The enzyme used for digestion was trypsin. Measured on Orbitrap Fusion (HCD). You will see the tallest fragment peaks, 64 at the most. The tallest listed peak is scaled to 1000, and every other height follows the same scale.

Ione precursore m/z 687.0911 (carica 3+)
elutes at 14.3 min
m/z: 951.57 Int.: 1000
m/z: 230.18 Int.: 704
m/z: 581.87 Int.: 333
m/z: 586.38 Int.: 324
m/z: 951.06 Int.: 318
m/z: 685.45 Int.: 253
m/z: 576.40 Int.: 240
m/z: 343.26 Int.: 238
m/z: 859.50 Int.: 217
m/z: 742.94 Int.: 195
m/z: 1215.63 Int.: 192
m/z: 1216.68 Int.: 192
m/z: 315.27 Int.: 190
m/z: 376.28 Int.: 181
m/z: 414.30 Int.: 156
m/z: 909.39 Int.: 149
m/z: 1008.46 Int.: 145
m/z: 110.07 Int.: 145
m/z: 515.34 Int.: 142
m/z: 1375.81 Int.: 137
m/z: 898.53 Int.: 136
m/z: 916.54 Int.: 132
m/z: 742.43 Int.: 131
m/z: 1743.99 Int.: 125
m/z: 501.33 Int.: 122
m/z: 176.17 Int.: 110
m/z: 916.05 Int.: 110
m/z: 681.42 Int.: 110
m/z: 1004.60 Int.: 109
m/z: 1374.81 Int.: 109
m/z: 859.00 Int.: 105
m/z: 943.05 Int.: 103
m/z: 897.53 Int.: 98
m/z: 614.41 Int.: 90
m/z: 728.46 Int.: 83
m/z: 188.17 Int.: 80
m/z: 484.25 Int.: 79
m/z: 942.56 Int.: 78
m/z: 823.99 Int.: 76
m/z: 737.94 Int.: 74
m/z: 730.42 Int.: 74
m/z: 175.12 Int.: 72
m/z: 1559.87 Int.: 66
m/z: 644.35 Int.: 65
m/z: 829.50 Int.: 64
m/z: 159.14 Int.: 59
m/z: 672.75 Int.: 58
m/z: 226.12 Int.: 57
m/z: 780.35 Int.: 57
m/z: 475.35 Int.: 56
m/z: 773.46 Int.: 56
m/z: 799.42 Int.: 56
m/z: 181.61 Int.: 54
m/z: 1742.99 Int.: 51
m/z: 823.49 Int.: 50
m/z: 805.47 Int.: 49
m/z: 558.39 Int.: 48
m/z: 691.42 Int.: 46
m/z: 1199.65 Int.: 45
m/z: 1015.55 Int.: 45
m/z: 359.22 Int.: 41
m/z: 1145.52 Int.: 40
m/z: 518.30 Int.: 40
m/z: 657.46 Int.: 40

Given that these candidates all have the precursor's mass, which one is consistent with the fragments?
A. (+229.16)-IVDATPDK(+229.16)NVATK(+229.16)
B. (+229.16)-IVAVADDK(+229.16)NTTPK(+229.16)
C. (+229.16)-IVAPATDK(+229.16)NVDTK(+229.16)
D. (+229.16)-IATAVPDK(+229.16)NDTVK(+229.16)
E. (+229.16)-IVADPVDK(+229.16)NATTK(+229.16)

D fits best.

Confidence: 99%
Fragment assignments: 315.27: a1; 343.26: b1; 376.28: y1; 414.30: b2; 475.35: y2; 515.34: b3; 558.39: y3-18; 576.40: y3; 581.87: y6(2+); 586.38: b4; 657.46: a5; 681.42: precursor-17(3+); 685.45: b5; 691.42: y4; 742.43: b10(2+); 742.94: b10(2+) isotope; 799.42: int. PDK(+229.16)ND; 805.47: y5; 823.49: y11(2+); 823.99: y11(2+) isotope; 859.00: y12(2+); 897.53: b7; 1374.81: y8; 1375.81: y8 isotope